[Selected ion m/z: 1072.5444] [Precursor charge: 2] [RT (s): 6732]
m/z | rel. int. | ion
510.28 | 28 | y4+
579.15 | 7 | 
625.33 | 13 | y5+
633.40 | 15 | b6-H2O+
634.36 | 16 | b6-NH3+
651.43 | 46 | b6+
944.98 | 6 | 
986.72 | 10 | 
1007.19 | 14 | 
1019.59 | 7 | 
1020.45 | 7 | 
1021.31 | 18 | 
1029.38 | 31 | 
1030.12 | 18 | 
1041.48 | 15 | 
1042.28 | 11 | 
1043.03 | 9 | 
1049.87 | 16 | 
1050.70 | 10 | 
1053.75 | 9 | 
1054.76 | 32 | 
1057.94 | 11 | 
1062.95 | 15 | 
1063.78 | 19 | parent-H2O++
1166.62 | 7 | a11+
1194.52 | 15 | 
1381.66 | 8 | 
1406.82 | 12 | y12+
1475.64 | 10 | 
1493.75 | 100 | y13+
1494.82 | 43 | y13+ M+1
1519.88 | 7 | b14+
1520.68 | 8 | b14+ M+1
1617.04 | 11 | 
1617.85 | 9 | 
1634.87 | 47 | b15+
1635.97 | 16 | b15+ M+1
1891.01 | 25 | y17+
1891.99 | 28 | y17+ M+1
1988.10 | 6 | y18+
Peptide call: RPGPQDSPVFLPVEDTSFR
Estimated confidence: 90%
Precursor mass error: +2.1 ppm | Matched intensity: 59% | Neutral mass: 2143.074 Da | Residues whose order the peaks leave open: G3-D6, P8-E14, T16-R19

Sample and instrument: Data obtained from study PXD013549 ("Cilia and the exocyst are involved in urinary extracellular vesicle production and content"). Material from Canis lupus familiaris was analysed. The study asks how the exocyst subunit Exoc5, needed for ciliogenesis, affects the number and protein content of extracellular vesicles released by kidney tubule (MDCK) cells. Vesicles from control, Exoc5 knockdown and EXOC5 overexpressing MDCK cells, each in triplicate, were analysed by shotgun proteomics. The sample: strain: MDCK; material: extracellular vesicles from conditioned medium; medium: MEM with 5% exosome-depleted FBS; extract: ultracentrifugation pellet, tryptic digest. Enzymatic digestion was performed using trypsin. The mass spectrometer was LTQ Orbitrap Elite. The fragment scans are low resolution (about ±0.5 m/z).